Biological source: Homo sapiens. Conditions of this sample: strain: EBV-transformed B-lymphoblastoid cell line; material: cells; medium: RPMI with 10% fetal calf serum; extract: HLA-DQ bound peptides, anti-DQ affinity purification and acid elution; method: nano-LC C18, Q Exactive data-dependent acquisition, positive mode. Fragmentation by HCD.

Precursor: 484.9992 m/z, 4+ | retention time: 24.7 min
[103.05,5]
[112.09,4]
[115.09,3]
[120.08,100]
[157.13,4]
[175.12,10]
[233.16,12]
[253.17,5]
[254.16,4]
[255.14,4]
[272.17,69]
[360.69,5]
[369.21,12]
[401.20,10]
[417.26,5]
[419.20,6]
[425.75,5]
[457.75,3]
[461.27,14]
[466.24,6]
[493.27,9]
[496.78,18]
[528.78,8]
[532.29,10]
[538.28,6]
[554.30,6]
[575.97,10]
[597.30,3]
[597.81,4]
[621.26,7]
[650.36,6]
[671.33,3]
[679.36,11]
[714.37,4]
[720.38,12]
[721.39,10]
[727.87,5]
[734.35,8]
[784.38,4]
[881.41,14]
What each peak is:
imm(R-NH3) 112.09
imm(F) 120.08
y_1 175.12
a_2 233.16
y_2-H2O 254.16
y_2-NH3 255.14
y_2 272.17
y_6-CH4SO^2+ 369.21
y_6^2+ 401.20
b_3 417.26
int RFD 419.20
y_7-CH4SO^2+ 425.75
y_7^2+ 457.75
y_8-CH4SO^2+ 461.27
y_8^2+ 493.27
y_9-CH4SO^2+ 496.78
y_9^2+ 528.78
int LRFD 532.29
y_15^3+ 597.30
b_5 679.36
y_6-NH3 784.38
b_7 881.41
Sequence: FLRFDSDAAIPRM[+15.9949]EPR
Match probability: 0.99
Modifications: oxidation on M13
Elemental formula: C85H133N25O25S
Mass error: +2.7 ppm
Backbone bonds with an ion: 9 of 15
Taxon: Homo sapiens
Observed mass: 1935.968 Da
Order not shown by the fragments: L2-R3, F4-D5, S6-D7, P11-E14